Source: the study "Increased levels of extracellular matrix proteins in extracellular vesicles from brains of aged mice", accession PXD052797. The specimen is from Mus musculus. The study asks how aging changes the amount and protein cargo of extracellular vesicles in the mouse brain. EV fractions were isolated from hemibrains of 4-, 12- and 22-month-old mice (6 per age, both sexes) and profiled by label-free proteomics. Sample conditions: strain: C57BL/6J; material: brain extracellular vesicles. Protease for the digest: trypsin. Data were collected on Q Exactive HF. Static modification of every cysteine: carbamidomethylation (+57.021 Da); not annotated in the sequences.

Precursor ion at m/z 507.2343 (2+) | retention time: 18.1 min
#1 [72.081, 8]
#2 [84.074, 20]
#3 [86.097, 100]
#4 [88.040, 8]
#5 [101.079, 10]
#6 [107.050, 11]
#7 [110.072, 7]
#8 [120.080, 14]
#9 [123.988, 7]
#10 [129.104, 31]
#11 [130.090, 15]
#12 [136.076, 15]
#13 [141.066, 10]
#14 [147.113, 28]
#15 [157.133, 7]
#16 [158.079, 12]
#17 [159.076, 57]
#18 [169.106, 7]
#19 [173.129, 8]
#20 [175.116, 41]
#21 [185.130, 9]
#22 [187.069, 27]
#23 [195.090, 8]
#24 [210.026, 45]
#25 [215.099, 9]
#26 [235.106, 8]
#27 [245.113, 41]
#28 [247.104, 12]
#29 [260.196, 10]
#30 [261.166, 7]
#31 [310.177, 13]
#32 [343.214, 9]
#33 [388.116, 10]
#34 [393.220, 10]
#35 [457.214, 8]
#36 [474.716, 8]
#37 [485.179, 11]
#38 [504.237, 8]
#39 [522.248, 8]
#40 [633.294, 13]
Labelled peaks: 147.11 is y1, 310.18 is y2, 457.21 is y3, 187.07 is b2, 129.10 is y1-H2O, 88.04 is a1, 159.08 is a2, 86.10 is Imm-L/I, 136.08 is Imm-Y
First choice: DALQEM[Oxidation]YK
Match confidence: 99%
Error: +0.5 ppm
Explained intensity: 42%
Bonds covered: 4 of 7
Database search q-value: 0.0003
Source protein: 1-acyl-sn-glycerol-3-phosphate acyltransferase gamma (Agpat3, Q9D517)
Protein positions: 282-289
Measured neutral mass: 1012.454 Da
Residues the ladder does not order: D1-A2, L3-E5